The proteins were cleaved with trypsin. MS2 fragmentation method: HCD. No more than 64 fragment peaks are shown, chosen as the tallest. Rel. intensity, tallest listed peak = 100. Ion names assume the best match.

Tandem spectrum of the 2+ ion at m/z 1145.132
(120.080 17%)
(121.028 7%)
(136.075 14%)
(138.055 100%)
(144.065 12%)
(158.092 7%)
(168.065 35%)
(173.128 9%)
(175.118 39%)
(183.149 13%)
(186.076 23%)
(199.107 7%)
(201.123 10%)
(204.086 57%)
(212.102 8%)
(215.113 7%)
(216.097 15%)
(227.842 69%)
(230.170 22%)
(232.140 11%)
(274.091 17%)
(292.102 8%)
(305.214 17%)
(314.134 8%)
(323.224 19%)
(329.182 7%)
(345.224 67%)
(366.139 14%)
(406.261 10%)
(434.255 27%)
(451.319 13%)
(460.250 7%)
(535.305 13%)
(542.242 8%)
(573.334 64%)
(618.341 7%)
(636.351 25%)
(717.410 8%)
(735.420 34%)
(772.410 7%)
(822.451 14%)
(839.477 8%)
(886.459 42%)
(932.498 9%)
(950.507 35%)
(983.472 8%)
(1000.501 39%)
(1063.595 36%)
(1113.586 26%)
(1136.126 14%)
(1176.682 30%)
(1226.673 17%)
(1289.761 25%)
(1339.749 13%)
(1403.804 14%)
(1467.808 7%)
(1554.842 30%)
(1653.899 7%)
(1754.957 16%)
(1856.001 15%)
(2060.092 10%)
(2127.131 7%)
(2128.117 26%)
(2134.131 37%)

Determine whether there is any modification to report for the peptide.
Yes. To be listed: a TMTpro tag on the N-terminus.

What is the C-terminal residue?
Arginine (R)

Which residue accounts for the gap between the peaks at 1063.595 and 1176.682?
The residue mass of leucine or isoleucine (L/I) is 113.084, which matches the gap of 113.087.

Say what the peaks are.
175.118 -> y1 | 232.140 -> y2 | 345.224 -> y3 | 460.250 -> y4 | 573.334 -> y5 | 886.459 -> y8 | 1000.501 -> y9 | 1113.586 -> y10 | 1226.673 -> y11 | 1339.749 -> y12 | 1467.808 -> y13 | 1554.842 -> y14 | 1653.899 -> y15 | 1754.957 -> y16 | 1856.001 -> y17 | 434.255 -> b1 | 535.305 -> b2 | 636.351 -> b3 | 735.420 -> b4 | 822.451 -> b5 | 950.507 -> b6 | 1063.595 -> b7 | 1176.682 -> b8 | 1289.761 -> b9 | 1403.804 -> b10 | 158.092 -> y1-NH3 | 215.113 -> y2-NH3 | 983.472 -> y9-NH3 | 618.341 -> b3-H2O | 717.410 -> b4-H2O | 932.498 -> b6-H2O | 406.261 -> a1 | 1136.126 -> precursor-H2O++ | 173.128 -> int TV-CO | 199.107 -> int PT | 201.123 -> int TV | 212.102 -> int NP | 216.097 -> int SQ | 314.134 -> int PTD | 329.182 -> int SQL | 542.242 -> int PTDLD | 305.214 -> cleaved tag

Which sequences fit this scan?
(+304.21)-ETTVSQLLINPTDLDIGR (99%)

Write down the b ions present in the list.
b1, b2, b3, b4, b5, b6, b7, b8, b9 and b10.